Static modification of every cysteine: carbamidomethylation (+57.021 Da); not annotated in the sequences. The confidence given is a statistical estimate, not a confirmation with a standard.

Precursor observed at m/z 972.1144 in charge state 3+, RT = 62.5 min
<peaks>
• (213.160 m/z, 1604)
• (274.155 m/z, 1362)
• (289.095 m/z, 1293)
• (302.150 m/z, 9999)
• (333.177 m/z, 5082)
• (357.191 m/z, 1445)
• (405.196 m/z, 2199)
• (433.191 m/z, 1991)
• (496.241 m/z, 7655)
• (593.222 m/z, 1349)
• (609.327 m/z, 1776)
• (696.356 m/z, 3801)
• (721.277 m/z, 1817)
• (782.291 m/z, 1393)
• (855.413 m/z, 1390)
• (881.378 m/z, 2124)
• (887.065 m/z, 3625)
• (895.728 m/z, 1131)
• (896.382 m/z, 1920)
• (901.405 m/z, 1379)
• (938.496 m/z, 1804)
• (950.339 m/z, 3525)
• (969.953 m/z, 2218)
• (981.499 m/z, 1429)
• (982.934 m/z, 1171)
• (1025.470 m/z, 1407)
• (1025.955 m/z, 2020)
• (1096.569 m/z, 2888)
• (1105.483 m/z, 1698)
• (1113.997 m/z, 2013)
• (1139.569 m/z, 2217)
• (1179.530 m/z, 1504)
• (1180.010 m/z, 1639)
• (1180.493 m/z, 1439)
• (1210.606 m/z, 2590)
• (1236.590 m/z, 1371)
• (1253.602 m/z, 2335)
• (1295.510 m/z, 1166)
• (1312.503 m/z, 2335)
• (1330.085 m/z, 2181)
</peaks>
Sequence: unknown

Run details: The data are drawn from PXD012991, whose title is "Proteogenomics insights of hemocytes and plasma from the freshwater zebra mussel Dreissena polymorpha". Biological source: Dreissena polymorpha. Proteolytic enzyme: trypsin. What were the spectra measured on? Q Exactive.